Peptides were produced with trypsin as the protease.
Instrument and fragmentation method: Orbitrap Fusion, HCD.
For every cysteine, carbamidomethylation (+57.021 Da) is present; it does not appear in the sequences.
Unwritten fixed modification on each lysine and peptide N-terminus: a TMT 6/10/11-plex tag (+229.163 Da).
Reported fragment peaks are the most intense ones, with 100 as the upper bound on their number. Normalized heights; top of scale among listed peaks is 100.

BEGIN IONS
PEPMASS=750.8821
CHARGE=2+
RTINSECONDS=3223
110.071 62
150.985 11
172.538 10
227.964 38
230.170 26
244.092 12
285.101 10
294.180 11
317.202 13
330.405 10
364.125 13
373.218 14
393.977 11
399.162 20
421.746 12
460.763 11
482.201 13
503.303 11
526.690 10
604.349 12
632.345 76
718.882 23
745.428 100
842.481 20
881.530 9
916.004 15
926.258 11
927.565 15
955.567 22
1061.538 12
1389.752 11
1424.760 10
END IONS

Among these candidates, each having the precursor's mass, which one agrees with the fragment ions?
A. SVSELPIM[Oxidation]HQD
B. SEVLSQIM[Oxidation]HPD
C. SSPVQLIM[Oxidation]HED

Best fit: A

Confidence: almost certain, 99%
Peak labels: y3 at 399.162, b1 at 317.202, b3 at 503.303, b4 at 632.345, b5 at 745.428, b6 at 842.481, b7 at 955.567, y2-H2O at 244.092, y4-CH4SO at 482.201, a4 at 604.349, a7 at 927.565, precursor-CH4SO^2+ at 718.882, internal-M[Oxidation]H at 285.101, immonium H at 110.071, intact tag at 230.170